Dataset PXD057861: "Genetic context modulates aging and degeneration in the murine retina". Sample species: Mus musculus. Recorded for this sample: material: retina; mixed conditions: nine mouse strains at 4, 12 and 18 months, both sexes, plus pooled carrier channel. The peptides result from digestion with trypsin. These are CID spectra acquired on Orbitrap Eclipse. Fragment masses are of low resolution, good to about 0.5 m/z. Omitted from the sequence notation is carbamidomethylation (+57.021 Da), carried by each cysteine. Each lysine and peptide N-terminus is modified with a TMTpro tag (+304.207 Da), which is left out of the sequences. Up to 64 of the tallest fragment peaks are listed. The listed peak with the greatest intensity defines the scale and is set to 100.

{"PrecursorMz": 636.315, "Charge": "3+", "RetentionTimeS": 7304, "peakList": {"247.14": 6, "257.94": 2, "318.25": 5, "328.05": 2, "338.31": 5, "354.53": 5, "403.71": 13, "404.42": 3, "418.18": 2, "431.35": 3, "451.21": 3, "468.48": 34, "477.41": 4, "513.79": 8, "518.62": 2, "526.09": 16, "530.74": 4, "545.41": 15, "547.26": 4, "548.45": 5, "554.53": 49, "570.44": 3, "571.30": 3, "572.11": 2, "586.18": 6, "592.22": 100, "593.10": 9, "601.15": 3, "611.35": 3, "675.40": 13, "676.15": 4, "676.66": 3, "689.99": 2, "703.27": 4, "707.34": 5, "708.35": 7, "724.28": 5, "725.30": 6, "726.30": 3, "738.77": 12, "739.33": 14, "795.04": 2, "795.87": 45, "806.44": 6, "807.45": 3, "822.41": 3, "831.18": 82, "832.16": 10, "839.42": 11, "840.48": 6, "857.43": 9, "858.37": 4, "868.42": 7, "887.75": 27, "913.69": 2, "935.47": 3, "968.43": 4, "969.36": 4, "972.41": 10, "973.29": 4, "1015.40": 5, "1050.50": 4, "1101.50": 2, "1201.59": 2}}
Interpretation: LEQMEDPDDVIALD, probability 0.90
Mods: only the fixed ones
Formula: C75[13C]7H132N16[15N]2O31S
Monoisotopic mass: 1905.9202 Da
Share of listed intensity explained: 47%
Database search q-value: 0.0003
Protein's organism: Mus musculus
Peak labels: 247.14 -> y2, 318.25 -> y3, 403.71 -> b4^2+, 431.35 -> y4, 468.48 -> b5^2+, 547.26 -> b2, 675.40 -> b3, 739.33 -> b10^2+, 795.87 -> b11^2+, 806.44 -> b4, 807.45 -> b4 isotope, 831.18 -> b12^2+, 839.42 -> y8-18, 840.48 -> y8-18 isotope, 857.43 -> y8, 858.37 -> y8 isotope, 887.75 -> b13^2+, 935.47 -> b5, 972.41 -> y9, 973.29 -> y9 isotope, 1050.50 -> b6, 1101.50 -> y10